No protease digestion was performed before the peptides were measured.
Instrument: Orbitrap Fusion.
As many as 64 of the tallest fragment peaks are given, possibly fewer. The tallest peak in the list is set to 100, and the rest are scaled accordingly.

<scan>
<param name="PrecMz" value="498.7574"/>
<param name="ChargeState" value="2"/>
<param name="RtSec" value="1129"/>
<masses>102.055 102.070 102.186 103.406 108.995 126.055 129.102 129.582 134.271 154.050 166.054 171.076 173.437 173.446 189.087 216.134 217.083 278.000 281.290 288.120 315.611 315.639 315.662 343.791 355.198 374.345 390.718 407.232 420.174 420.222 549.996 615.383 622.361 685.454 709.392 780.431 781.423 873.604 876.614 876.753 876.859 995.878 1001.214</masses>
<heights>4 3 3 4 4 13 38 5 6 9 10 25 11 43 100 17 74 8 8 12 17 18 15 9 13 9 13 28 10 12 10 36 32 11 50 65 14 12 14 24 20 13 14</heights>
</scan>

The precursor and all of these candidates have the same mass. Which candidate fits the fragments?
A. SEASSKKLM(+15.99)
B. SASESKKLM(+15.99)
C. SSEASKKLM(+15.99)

A fits best.

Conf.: very high, 99%
Peak identities: 166.054 y1; 407.232 y3; 622.361 y5; 709.392 y6; 355.198 y6^2; 780.431 y7; 390.718 y7^2; 217.083 b2; 288.120 b3; 189.087 a2; 216.134 int(SK); 102.055 imm(E)